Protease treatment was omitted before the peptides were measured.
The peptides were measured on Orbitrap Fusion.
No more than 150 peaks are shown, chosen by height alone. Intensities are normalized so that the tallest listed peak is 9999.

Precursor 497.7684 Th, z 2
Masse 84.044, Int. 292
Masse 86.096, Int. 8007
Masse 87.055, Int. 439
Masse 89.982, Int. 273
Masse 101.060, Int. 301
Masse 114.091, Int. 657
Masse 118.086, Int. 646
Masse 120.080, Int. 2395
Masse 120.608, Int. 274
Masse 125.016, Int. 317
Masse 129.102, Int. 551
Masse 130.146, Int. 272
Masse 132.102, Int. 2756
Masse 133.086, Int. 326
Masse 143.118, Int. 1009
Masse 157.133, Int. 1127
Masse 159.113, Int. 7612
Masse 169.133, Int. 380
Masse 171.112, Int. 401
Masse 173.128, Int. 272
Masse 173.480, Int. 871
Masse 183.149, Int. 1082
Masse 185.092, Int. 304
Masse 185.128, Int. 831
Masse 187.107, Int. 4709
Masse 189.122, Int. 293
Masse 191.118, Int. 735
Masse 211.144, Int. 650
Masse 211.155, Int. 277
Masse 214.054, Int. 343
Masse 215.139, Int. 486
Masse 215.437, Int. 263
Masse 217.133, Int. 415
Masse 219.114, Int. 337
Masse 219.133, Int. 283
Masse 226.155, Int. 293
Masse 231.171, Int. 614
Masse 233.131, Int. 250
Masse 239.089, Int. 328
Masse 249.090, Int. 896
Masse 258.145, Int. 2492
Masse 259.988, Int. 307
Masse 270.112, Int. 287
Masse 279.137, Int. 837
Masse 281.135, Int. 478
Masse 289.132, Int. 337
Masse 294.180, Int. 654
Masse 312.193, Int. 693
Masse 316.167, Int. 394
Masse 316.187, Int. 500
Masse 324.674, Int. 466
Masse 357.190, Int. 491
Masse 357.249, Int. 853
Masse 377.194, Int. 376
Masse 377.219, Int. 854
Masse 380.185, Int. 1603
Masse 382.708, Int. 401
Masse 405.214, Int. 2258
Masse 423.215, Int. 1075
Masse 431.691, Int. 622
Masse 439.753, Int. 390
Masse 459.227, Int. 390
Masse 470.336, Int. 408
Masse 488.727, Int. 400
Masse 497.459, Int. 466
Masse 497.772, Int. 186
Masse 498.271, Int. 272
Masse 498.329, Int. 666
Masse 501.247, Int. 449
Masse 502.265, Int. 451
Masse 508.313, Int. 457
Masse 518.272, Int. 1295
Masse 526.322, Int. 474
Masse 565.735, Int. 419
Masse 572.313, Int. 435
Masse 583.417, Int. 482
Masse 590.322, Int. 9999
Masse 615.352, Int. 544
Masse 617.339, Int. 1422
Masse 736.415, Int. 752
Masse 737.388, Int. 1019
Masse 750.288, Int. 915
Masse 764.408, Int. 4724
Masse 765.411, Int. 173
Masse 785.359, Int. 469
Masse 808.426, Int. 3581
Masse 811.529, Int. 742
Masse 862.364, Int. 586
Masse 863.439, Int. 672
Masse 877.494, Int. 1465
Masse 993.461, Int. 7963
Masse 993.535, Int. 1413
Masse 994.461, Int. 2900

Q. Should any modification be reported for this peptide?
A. Yep: oxidation on M8.

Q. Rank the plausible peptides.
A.
1. SVAFPITM[+15.9949]L, almost certain, 99%

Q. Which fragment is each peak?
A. 590.322: y(5), 86.096: immonium L/I, 159.113: a(2), 187.107: b(2), 808.426: y(7), 132.102: y(1), 258.145: b(3), 120.080: immonium F, 405.214: b(4), 380.185: y(3), 183.149: int PI-CO, 737.388: y(6), 143.118: int VA-CO, 249.090: int TM[+15.9949], 377.219: a(4), 279.137: y(2), 191.118: int AF-CO, 312.193: int PIT, 863.439: b(8), 114.091: y(1)-H2O, 294.180: int PIT-H2O, 211.144: int PI, 615.352: b(6), 316.187: y(3)-CH4SO, 215.139: y(2)-CH4SO, 526.322: y(5)-CH4SO, 502.265: b(5), 572.313: y(5)-H2O, 171.112: int VA, 316.167: int AFP, 459.227: int PITM[+15.9949], 219.114: int AF

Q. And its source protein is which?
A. Prostaglandin E2 receptor EP3 subtype (PTGER3, P43115), residues 51 to 59.